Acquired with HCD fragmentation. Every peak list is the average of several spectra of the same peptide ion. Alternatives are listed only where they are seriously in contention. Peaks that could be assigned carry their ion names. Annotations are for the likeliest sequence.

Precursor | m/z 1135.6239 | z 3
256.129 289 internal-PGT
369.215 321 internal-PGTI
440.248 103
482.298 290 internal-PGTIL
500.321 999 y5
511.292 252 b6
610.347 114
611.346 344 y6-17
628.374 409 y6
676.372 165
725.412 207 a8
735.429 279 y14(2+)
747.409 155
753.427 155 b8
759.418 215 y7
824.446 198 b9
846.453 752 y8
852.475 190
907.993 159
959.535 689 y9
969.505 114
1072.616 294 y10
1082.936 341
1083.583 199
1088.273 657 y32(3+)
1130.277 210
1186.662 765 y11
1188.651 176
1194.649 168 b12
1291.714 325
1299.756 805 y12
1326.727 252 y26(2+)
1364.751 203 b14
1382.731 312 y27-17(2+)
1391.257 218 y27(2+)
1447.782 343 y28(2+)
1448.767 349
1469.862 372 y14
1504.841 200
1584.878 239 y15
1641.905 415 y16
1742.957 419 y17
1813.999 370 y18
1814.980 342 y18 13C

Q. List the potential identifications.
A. AAPGTILEANKQGIQVATGDGILNLLSMQPAGKK
Match probability: 0.99